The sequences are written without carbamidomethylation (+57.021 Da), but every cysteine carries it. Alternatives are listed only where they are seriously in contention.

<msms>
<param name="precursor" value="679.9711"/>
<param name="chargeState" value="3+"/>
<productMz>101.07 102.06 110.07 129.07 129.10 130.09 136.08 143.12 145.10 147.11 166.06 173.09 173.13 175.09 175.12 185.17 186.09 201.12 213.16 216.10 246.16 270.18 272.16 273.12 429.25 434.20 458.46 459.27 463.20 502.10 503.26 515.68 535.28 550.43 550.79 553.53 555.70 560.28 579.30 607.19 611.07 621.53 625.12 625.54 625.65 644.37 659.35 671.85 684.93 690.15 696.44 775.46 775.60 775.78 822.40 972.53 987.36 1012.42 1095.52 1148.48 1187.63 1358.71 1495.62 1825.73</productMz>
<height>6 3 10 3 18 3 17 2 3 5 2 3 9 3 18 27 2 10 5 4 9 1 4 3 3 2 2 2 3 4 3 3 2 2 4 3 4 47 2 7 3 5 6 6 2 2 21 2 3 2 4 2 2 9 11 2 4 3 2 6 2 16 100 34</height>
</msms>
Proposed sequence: LVGASDPSYPSCDDDAGRR
Estimated probability: 85%
Other possibilities: none
Molecular formula: C82H128N26O33S
Precursor error: +2.8 ppm
Matched intensity: 44%
Taxon: Trypanosoma brucei
Observed mass: 2036.891 Da
Peaks accounted for:
ion	m/z
y1 +R	175.12
y4 +AGR	459.27
y10	1148.48
y13 +PSY	1495.62
y17	1825.73
b2 +LV	213.16
b3 +G	270.18
a2	185.17
internal GA-CO	101.07
internal GA	129.07
internal GAS	216.10
imm(Y)	136.08

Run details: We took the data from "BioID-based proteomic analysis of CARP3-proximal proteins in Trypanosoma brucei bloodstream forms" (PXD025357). Species of origin: Trypanosoma brucei. BioID streptavidin enrichment; short SDS-PAGE single band, reduction, alkylation, in-gel trypsin digest; nanoLC C18 108 min gradient on Q Exactive, positive mode, top-12 data-dependent HCD. Experimental condition: material: cells; time: bloodstream form. The proteins had been digested by trypsin. Spectra from Q Exactive. Note that fragments of known charge are reported as if singly charged.